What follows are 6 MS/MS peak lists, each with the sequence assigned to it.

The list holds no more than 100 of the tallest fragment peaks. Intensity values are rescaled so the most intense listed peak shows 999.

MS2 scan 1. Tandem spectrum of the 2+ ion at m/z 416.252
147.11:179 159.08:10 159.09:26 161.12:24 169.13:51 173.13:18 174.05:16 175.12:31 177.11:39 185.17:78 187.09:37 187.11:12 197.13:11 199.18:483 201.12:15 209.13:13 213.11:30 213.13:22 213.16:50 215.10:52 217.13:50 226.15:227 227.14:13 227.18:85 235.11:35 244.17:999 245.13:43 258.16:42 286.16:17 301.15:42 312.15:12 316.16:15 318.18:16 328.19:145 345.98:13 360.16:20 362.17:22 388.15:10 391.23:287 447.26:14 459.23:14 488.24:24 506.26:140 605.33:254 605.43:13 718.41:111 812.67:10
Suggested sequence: LLVDFPK
Reliability: almost certain, 99%
Molecular formula: C41H66N8O10
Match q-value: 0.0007
Interpreted peaks: y1 = 147.11 | internal LV-28 = 185.17 | internal VD-28 = 187.11 | a2 = 199.18 | internal LV = 213.16 | internal VD = 215.10 | internal FP-28 = 217.13 | y2-18 = 226.15 | y2-17 = 227.14 | b2 = 227.18 | y2 = 244.17 | internal FP = 245.13 | internal LVD = 328.19 | internal VDF = 362.17 | y3 = 391.23 | y4 = 506.26 | y5 = 605.33 | y6 = 718.41

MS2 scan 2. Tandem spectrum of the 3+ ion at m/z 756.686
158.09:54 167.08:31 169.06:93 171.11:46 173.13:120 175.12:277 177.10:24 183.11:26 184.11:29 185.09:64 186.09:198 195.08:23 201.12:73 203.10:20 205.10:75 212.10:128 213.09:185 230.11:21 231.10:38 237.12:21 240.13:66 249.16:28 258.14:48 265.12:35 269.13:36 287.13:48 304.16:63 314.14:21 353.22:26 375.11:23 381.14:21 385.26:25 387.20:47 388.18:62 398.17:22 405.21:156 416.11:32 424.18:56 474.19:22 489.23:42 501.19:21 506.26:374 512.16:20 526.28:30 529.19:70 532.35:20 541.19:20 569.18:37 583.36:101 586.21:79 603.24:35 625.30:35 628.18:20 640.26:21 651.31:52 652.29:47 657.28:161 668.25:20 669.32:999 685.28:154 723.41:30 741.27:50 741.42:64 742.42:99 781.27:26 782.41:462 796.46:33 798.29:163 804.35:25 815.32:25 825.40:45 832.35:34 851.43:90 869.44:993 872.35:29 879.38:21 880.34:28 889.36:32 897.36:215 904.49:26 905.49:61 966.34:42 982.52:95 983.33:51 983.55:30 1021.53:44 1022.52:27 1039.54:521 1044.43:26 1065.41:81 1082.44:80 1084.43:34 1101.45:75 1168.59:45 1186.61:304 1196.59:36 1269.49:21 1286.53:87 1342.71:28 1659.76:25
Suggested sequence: DSTEQEEAGPEILSNEHVGAR
Reliability: highly likely, 85%
Molecular formula: C92H146N28O39
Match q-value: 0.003
Interpreted peaks: y1-17 = 158.09 | y1 = 175.12 | y7 = 782.41 | y8-18 = 851.43 | y8 = 869.44 | b8-18 = 872.35 | y9 = 982.52 | b10 = 1044.43 | b12-17 = 1269.49 | b12 = 1286.53

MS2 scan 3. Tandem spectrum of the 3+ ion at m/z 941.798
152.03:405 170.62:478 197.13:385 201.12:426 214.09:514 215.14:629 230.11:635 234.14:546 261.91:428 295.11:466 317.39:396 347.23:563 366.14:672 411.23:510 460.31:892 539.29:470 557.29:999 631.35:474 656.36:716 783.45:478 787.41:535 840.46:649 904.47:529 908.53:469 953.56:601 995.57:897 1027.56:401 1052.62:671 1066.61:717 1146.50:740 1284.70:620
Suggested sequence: VDLTQVMDDEVFM[Oxidation]AFASYATIILSK
Reliability: highly likely, 85%
Molecular formula: C127H199N27O41S2
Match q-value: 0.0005
Interpreted peaks: internal LT-18 = 197.13 | internal LS = 201.12 | internal LT = 215.14 | internal TQ = 230.11 | y2 = 234.14 | internal FM[Oxidation] = 295.11 | y3 = 347.23 | internal FM[Oxidation]A = 366.14 | b4-18 = 411.23 | y4 = 460.31 | b5-18 = 539.29 | b5 = 557.29 | b6 = 656.36 | b7 = 787.41 | y8 = 908.53 | y9 = 995.57 | y10 = 1066.61 | b10 = 1146.50 | y12 = 1284.70

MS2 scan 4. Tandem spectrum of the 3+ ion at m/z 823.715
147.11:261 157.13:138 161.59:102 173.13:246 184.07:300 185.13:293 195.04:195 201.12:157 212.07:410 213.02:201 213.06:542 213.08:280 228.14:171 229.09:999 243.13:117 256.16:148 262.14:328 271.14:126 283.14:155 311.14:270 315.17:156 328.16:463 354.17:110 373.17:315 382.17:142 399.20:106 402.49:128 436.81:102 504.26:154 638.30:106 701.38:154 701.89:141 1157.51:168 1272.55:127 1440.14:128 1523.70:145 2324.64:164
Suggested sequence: NNVAIAVTYNHDGSYSMQIEDK
Reliability: highly likely, 90%
Molecular formula: C105H161N29O38S
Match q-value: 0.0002
Interpreted peaks: y1 = 147.11 | internal AI-28 = 157.13 | internal VT-28 = 173.13 | internal AI = 185.13 | internal VT = 201.12 | b2-17 = 212.07 | b2 = 229.09 | internal IE = 243.13 | internal AIA = 256.16 | y2 = 262.14 | b3-17 = 311.14 | b3 = 328.16 | y3-18 = 373.17 | b4-17 = 382.17 | b4 = 399.20 | y4 = 504.26 | y10 = 1157.51 | y11 = 1272.55

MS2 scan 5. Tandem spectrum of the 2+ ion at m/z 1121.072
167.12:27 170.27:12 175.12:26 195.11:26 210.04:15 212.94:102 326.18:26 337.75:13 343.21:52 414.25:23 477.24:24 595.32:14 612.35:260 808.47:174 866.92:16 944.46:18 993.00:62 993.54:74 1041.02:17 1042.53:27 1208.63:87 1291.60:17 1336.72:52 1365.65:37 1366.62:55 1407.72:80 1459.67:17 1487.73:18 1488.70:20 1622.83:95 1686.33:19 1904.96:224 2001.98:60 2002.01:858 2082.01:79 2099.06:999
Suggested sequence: AAPPPGQSQAQSQGQPVPTAPAR
Reliability: almost certain, 99%
Molecular formula: C95H153N31O32
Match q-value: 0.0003
Interpreted peaks: internal PP-28 = 167.12 | y1 = 175.12 | internal PP = 195.11 | y3-17 = 326.18 | y3 = 343.21 | y4 = 414.25 | internal PPPGQ = 477.24 | y6-17 = 595.32 | y6 = 612.35 | y8 = 808.47 | y17-18^2+ = 866.92 | y19-17^2+ = 944.46 | y20-17^2+ = 993.00 | y10 = 993.54 | y21-18^2+ = 1041.02 | y12 = 1208.63 | y13 = 1336.72 | y14 = 1407.72 | y16 = 1622.83 | y19 = 1904.96 | y20 = 2002.01 | y21-17 = 2082.01 | y21 = 2099.06

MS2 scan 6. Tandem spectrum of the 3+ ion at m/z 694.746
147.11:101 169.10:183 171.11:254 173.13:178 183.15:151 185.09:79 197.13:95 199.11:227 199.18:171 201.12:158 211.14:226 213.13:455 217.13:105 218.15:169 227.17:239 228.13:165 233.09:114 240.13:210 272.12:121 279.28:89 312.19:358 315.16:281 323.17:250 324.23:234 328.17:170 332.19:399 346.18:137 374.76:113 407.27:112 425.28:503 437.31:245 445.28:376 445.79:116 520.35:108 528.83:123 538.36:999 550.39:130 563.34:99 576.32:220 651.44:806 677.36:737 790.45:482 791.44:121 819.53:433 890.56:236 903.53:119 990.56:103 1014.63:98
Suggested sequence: TPIIIIPAATTSLITMLNAK
Reliability: almost certain, 99%
Molecular formula: C95H168N22O27S
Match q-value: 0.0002
Interpreted peaks: y1 = 147.11 | internal PA = 169.10 | a2 = 171.11 | internal PI-28 = 183.15 | b2 = 199.11 | internal II-28 = 199.18 | y2-17 = 201.12 | internal PI = 211.14 | y2 = 218.15 | internal II = 227.17 | internal LN = 228.13 | internal TM = 233.09 | internal PAA = 240.13 | b3 = 312.19 | y3-17 = 315.16 | internal PII = 324.23 | internal ITM-18 = 328.17 | y3 = 332.19 | internal ITM = 346.18 | b4-18 = 407.27 | b4 = 425.28 | internal PIII = 437.31 | y4 = 445.28 | b5-18 = 520.35 | b5 = 538.36 | internal PIIII = 550.39 | y5 = 576.32 | b6 = 651.44 | y6 = 677.36 | y7 = 790.45 | b8 = 819.53 | b9 = 890.56 | y8 = 903.53 | y9 = 990.56

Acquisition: Sample species: Homo sapiens. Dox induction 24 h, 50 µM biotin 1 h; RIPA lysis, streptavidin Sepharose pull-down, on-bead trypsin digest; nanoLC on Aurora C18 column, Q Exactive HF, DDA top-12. Peptides were produced with trypsin as the protease. For these measurements the instrument was Q Exactive HF. Charge deconvolution was applied to those fragments whose charge was readable.